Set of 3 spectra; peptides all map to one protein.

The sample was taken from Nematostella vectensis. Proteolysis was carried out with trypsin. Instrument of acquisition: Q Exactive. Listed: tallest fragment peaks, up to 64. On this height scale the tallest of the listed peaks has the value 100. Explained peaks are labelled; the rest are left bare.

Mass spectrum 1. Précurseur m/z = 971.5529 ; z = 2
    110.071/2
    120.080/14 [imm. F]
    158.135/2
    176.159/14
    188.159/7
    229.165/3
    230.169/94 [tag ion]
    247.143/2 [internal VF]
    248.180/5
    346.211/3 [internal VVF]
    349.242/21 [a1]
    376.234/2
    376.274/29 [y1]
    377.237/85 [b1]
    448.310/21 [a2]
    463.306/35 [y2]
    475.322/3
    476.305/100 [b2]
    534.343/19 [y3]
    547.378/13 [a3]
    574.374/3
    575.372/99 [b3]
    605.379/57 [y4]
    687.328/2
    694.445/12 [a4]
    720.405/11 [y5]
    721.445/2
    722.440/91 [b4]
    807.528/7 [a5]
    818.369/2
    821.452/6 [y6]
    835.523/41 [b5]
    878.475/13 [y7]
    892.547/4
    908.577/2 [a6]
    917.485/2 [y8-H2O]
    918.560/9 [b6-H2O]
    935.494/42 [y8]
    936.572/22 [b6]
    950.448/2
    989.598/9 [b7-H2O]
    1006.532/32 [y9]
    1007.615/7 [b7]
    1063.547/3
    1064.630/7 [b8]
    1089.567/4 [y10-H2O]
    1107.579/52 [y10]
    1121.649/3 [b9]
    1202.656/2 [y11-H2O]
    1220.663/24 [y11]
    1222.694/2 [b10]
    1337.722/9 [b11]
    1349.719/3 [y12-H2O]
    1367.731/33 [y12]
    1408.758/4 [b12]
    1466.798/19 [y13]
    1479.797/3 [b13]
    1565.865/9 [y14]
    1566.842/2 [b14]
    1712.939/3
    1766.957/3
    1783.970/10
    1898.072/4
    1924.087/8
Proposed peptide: (tmt)-FVVFITAGGTDAASK(tmt)
Probability: 0.99
Other contenders: -

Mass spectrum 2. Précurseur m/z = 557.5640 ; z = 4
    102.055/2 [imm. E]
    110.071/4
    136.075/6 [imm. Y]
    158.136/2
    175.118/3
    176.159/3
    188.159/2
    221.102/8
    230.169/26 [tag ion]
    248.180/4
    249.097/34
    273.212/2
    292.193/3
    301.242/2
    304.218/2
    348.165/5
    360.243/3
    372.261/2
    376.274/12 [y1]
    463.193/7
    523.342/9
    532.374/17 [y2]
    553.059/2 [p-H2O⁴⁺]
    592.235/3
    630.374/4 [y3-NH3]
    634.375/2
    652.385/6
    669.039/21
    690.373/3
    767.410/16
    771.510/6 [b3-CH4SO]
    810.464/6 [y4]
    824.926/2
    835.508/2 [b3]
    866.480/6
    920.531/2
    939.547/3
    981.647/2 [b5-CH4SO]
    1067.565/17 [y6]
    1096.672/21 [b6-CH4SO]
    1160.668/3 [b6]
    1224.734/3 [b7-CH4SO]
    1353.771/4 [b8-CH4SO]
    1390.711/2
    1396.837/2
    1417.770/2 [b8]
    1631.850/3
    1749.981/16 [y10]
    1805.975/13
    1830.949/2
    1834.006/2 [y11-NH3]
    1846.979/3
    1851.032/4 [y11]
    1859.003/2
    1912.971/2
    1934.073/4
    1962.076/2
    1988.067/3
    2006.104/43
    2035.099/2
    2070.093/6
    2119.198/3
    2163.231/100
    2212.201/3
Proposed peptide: (tmt)-M(ox)TK(tmt)PLDQEYDRK(tmt)
Probability: 0.99
Other contenders: -

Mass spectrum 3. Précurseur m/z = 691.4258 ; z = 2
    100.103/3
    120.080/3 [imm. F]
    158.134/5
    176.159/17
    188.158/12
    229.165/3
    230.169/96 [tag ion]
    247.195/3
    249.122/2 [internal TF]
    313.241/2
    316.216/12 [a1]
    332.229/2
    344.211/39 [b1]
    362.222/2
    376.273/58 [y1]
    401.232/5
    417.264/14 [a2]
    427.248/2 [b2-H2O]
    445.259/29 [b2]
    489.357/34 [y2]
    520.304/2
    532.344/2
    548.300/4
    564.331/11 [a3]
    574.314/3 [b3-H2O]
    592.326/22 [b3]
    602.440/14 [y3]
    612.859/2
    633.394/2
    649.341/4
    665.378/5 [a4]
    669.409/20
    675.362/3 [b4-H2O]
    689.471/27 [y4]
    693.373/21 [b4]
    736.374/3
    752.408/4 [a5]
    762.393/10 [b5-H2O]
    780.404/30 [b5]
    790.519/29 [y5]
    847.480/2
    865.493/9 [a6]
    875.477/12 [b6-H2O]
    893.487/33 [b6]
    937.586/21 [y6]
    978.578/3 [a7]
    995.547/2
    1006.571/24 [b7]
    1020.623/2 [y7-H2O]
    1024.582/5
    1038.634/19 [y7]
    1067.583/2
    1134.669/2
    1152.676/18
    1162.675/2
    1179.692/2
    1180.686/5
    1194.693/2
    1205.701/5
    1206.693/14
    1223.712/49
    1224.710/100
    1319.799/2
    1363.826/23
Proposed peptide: (tmt)-NTFTSLLK(tmt)
Probability: 0.99
Other contenders: -

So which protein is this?
Uncharacterized protein (NEMVEDRAFT_v1g207976, A7S7G8).

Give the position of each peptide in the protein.
FVVFITAGGTDAASK (221-235), NTFTSLLK (589-596), MTKPLDQEYDRK (618-629).

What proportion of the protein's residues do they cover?
35 of 801 residues, which is 4%.